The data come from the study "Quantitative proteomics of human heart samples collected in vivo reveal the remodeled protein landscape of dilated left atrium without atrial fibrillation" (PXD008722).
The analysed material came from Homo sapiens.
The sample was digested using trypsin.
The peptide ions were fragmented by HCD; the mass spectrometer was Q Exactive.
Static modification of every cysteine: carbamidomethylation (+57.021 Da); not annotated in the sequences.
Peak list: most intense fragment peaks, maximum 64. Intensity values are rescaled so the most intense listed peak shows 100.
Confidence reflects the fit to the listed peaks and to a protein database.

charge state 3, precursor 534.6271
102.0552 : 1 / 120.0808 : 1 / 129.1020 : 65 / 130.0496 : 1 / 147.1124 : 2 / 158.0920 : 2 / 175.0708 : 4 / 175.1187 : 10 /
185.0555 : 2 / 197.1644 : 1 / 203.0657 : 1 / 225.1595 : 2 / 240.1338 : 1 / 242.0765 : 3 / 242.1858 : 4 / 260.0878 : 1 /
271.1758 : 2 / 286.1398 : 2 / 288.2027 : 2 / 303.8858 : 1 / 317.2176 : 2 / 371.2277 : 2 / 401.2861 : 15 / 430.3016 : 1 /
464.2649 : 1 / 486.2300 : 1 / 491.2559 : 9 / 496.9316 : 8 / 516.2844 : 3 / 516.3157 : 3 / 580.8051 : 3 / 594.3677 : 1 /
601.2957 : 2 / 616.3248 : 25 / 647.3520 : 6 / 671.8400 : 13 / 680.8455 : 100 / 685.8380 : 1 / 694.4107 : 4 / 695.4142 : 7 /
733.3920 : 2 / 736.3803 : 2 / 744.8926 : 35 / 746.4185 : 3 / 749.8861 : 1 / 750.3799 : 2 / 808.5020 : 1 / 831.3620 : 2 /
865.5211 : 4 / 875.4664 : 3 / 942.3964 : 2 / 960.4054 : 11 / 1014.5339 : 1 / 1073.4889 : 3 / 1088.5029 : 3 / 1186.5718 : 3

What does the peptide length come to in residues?
13 residues.

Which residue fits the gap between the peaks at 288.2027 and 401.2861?
The spacing of 113.0834 matches leucine or isoleucine (L/I), whose residue mass is 113.0841.

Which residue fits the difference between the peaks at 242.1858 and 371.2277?
Gap: 129.0419 | Match: glutamate (E) | Residue mass: 129.0426

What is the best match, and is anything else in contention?
LKEAEREVMDLLR
Confidence in the match: 0.99

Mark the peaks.
175.1187  y1
288.2027  y2
401.2861  y3
516.3157  y4
647.3520  y5
746.4185  y6
875.4664  y7
516.2844  y8^2
580.8051  y9^2
616.3248  y10^2
680.8455  y11^2
744.8926  y12^2
496.9316  y12^3
242.1858  b2
371.2277  b3
601.2957  b10^2
158.0920  y1-NH3
271.1758  y2-NH3
1014.5339  y8-NH3
671.8400  y11-H2O^2
736.3803  y12-NH3^2
225.1595  b2-NH3
486.2300  int(EAER)
102.0552  imm. E
Likely also present: DSGITYLGIK (2+), giving y1 147.1124, b2 203.0657, b3 260.0878, y3 317.2176, y4 430.3016, y6 694.4107